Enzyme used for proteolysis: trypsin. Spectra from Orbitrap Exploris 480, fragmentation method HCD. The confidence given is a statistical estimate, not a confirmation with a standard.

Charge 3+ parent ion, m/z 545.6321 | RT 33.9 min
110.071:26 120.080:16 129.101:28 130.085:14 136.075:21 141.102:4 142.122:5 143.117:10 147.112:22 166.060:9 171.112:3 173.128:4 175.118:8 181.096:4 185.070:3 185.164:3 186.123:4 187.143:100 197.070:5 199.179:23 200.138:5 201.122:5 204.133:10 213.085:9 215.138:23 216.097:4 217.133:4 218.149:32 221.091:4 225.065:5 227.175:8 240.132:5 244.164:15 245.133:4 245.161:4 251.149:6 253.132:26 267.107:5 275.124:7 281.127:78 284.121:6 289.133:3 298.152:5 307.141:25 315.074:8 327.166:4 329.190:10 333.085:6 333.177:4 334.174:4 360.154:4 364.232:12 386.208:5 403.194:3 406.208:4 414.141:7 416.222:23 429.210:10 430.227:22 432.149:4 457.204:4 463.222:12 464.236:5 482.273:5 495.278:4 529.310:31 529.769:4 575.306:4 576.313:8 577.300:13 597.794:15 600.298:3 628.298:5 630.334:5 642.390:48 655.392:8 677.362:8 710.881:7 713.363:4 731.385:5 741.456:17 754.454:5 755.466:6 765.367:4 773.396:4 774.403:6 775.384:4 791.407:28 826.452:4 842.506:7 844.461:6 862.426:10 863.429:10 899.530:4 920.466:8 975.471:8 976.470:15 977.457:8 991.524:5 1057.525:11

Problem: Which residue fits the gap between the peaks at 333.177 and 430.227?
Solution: The spacing comes out at 97.050. That corresponds to proline (P), residue mass 97.053.

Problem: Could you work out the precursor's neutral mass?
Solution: Neutral mass = 3 × (m/z − 1.00728) = 1633.874 Da.

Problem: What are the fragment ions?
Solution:
mz,ion
187.14,a2
218.15,y2
129.10,y1-H2O
110.07,immonium H
215.14,b2
430.23,y4
147.11,y1
120.08,immonium F
597.79,y10^2
130.09,y1-NH3
577.30,y5
364.23,internal IIH
1057.53,y9
920.47,y8
710.88,y12^2
844.46,b7
774.40,y7-NH3
284.12,internal PDA
201.12,y2-NH3
200.14,y2-H2O
826.45,b7-H2O
333.18,y3
360.15,internal FPD

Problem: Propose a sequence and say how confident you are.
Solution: TIIIHHETIFPDAK
Confidence: 99%

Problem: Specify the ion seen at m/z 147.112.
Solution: Ion: y1. m/z: 147.112. Corresponds to the last residue (K), charge 1+.

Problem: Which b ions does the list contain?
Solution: b2 and b7.